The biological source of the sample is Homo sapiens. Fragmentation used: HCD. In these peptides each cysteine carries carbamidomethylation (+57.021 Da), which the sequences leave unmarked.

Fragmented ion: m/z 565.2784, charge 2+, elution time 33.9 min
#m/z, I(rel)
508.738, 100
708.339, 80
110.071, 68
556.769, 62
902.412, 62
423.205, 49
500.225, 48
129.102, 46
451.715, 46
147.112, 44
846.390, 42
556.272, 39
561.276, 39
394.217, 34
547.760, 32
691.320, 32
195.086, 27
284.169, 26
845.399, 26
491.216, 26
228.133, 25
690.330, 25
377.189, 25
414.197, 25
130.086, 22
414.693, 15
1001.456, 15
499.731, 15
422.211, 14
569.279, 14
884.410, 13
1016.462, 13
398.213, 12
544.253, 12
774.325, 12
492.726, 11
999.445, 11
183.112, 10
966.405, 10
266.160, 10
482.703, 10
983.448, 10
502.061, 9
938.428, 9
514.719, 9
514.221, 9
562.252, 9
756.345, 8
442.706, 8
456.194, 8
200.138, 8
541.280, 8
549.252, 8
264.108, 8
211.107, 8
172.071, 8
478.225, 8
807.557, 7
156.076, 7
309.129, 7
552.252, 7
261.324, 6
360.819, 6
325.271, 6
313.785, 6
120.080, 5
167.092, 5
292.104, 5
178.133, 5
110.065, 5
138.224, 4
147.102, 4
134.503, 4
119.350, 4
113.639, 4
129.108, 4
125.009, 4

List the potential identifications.
INGHFYNHK (prob. 99%)

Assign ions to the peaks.
mz,ion
147.112,y1+ +K
284.169,y2+ +H
398.213,y3+ +N
561.276,y4+ +Y
708.339,y5+ +F
845.399,y6+ +H
423.205,y6++
902.412,y7+ +G
451.715,y7++
1016.462,y8+ +N
508.738,y8++
228.133,b2+ +IN
422.211,b4+ +GH
569.279,b5+ +F
846.390,b7+ +YN
983.448,b8+ +H
129.102,y1-H2O+
130.086,y1-NH3+
266.160,y2-H2O+
544.253,y4-NH3+
691.320,y5-NH3+
999.445,y8-NH3+
500.225,y8-NH3++
211.107,b2-NH3+
552.252,b5-NH3+
414.693,b7-H2O++
966.405,b8-NH3+
200.138,a2+
394.217,a4+
556.272,parent-H2O++
556.769,parent-NH3++
167.092,internal-GH-CO
172.071,internal-NG
195.086,internal-GH
309.129,internal-NGH
456.194,internal-NGHF
110.071,immonium H
120.080,immonium F

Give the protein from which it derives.
Ras association domain-containing protein 2 (RASSF2, P50749), residues 171 to 179; the same sequence is also encoded elsewhere (other genes: 1).

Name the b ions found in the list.
b2, b4, b5, b7 and b8.

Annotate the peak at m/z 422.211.
Assignment for m/z 422.211: b4+, i.e. the first 4 residues (INGH), charge 1+.